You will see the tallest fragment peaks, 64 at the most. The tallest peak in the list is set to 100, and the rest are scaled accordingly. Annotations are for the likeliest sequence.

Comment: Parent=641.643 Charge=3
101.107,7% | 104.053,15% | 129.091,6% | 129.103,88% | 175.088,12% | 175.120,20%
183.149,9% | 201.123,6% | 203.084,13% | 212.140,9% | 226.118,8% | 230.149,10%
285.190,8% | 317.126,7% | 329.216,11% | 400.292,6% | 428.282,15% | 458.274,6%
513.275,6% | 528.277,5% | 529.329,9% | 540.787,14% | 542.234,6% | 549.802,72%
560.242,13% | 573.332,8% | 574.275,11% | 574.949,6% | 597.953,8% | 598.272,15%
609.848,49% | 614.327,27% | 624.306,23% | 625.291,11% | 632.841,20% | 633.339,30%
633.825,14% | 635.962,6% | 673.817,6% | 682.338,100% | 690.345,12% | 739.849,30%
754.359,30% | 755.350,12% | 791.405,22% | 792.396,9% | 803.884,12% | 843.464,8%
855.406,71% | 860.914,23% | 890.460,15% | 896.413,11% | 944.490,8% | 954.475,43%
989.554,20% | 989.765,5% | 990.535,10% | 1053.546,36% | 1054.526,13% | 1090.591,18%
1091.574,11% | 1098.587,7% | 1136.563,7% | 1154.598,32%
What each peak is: 101.11: immonium K; 104.05: immonium M; 175.09: a2+; 175.12: y1+; 203.08: b2+; 317.13: b3+; 542.23: b5-H2O+; 560.24: b5+; 574.28: y15+++; 597.95: y16+++; 625.29: y11-NH3++; 635.96: parent-NH3+++; 673.82: b12++; 682.34: y12++; 739.85: y13++; 803.88: y14++; 860.91: y15++
Interpretation: MANKDPLARDFSESGER, fairly high
Share of listed intensity explained: 25%
Bond coverage: 7 of 16
Organism: Acididesulfobacillus acetoxydans
Residues whose order the peaks leave open: P6-S12, E13-E16

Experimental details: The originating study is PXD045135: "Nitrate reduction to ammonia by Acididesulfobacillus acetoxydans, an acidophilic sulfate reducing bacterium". Biological source: Acididesulfobacillus acetoxydans. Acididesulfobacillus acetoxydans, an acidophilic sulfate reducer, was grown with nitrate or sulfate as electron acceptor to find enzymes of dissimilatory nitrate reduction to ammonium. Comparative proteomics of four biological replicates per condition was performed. Proteolytic enzyme: trypsin. Which instrument and fragmentation? Orbitrap Exploris 480 and HCD.